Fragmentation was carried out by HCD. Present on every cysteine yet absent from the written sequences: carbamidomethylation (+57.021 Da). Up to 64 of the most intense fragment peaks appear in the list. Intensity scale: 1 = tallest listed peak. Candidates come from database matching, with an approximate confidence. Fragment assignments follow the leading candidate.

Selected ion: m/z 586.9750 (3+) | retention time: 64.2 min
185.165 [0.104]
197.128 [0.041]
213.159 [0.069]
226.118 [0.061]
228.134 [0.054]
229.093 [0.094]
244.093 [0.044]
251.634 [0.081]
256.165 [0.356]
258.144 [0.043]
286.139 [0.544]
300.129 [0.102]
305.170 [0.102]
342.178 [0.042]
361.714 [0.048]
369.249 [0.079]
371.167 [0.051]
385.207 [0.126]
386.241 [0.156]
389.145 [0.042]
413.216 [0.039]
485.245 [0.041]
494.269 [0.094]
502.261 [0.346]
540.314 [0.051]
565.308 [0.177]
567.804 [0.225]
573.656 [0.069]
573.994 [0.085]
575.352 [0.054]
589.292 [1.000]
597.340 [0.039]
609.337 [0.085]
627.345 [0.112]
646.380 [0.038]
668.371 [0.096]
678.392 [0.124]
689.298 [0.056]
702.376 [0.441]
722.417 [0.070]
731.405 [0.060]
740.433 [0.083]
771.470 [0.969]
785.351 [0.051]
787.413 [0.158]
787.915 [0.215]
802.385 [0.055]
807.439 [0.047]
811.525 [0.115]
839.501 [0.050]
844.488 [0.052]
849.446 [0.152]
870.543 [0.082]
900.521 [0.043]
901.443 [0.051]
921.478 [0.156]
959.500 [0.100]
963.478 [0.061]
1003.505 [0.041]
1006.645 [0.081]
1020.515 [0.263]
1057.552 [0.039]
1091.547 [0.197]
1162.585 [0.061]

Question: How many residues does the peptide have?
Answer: The peptide is 16 residues long.

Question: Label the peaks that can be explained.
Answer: 502.261 (y4); 251.634 (y4(2+)); 589.292 (y5 +S); 702.376 (y6 +I); 849.446 (y7 +F); 1020.515 (y9 +GN); 1091.547 (y10 +A); 1162.585 (y11 +A); 256.165 (b2 +(+43.01)-IV); 369.249 (b3 +I); 597.340 (b5 +NN); 668.371 (b6 +A); 286.139 (int. SPT); 300.129 (int. NNA); 342.178 (int. INN); 371.167 (int. NNAA); 413.216 (int. INNA)

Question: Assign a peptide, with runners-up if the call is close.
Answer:
  (+43.01)-IVINNAAGNFISPTER (prob. 99%)

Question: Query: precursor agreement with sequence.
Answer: Referenced to the computed m/z of 586.9760, the error is -1.6 ppm.

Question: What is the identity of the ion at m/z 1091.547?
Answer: The ion y10 gives the peak at m/z 1091.547; it corresponds to the last 10 residues (AGNFISPTER), charge 1+.

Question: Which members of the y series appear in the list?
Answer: y4, y5, y6, y7, y9, y10 and y11.

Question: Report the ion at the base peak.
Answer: m/z 589.292 is labelled y5, which refers to the last 5 residues (SPTER), charge 1+.